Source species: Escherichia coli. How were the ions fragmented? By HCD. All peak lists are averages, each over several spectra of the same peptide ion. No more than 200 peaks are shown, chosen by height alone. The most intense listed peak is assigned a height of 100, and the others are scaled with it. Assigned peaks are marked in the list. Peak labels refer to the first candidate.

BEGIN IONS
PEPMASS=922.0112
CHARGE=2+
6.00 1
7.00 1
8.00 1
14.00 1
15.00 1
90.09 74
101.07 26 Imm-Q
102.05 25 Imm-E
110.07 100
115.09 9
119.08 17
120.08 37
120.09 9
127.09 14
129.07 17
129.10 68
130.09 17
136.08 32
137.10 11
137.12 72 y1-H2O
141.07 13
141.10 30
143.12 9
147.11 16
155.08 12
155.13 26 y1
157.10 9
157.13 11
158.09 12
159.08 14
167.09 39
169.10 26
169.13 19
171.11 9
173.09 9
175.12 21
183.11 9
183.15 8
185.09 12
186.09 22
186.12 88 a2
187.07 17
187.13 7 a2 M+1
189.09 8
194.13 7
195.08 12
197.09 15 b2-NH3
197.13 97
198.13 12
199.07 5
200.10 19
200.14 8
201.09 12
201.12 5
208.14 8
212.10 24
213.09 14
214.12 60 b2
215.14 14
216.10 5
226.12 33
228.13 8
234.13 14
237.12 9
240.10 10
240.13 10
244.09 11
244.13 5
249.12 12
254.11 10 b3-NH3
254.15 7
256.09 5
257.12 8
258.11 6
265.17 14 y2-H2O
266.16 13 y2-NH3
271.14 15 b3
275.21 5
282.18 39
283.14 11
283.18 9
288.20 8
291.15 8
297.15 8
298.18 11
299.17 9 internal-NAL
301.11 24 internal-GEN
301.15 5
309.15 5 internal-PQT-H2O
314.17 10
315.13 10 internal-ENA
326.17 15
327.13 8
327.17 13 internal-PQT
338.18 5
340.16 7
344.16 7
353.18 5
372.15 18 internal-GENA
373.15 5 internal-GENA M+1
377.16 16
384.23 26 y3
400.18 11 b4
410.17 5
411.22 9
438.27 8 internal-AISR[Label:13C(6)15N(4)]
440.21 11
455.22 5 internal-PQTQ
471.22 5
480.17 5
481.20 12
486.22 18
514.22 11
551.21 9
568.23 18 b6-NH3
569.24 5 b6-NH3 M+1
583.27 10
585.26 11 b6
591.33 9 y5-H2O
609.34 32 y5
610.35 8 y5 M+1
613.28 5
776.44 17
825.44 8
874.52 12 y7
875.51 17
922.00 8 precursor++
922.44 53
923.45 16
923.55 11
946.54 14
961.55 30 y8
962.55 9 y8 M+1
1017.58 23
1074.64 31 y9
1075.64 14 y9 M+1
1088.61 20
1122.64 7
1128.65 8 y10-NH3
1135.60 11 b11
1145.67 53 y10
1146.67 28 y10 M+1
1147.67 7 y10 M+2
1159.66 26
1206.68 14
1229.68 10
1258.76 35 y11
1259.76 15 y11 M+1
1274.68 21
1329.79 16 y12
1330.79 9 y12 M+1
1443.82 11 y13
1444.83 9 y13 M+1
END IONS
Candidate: NVGENALAISR[Label:13C(6)15N(4)]VPQTQK[Label:13C(6)15N(2)] (prob. 0.99)
Chemical formula: C65[13C]12H133N19[15N]6O26
Theoretical neutral mass: 1842.0078 Da
Matched intensity: 35%
Bonds covered: 13 of 16
Residues the ladder does not order: N1-V2, P13-Q14, T15-Q16